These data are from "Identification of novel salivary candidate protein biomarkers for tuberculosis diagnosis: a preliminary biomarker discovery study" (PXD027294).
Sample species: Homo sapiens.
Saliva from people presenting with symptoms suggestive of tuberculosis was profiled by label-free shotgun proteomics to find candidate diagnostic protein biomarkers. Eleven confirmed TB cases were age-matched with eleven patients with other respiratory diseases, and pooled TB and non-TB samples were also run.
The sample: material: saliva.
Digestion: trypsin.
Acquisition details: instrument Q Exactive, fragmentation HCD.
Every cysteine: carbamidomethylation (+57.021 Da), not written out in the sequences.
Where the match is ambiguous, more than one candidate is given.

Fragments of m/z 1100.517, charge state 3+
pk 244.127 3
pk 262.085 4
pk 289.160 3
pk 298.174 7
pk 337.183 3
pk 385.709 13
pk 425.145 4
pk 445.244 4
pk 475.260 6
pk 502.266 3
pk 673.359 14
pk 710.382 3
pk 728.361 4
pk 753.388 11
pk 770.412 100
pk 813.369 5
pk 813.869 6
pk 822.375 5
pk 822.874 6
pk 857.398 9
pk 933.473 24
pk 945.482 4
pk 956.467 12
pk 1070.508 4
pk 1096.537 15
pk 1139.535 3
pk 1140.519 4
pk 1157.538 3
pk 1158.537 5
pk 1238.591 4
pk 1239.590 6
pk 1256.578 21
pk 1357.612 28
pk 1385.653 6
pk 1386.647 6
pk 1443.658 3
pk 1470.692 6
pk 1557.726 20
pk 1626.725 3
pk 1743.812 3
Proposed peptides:
* SPIFGPEEVNSVEGNSVSITCYYPPTSVNR [firm]
Modifications: only the fixed ones; Formula: C144H219N37O50S; Monoisotopic mass: 3298.5452 Da; Source protein: Polymeric immunoglobulin receptor (PIGR, P01833); Location: 20-49; Taxon: Homo sapiens; Neutral mass: 3298.529 Da
Assigned peaks: 262.09 [internal TC], 289.16 [y2], 298.17 [b3], 337.18 [y6^2], 385.71 [y7^2], 425.15 [internal TCY], 445.24 [b4], 475.26 [y4], 502.27 [b5], 673.36 [y6], 728.36 [b7], 753.39 [y7-17], 770.41 [y7], 857.40 [b8], 933.47 [y8], 956.47 [b9], 1070.51 [b10], 1096.54 [y9], 1139.54 [b11-18], 1140.52 [b11-17], 1157.54 [b11], 1158.54 [b11 13C], 1238.59 [b12-18], 1239.59 [b12-17], 1357.61 [y11], 1385.65 [b13], 1386.65 [b13 13C], 1470.69 [y12], 1557.73 [y13], 1626.73 [b16-17], 1743.81 [y15]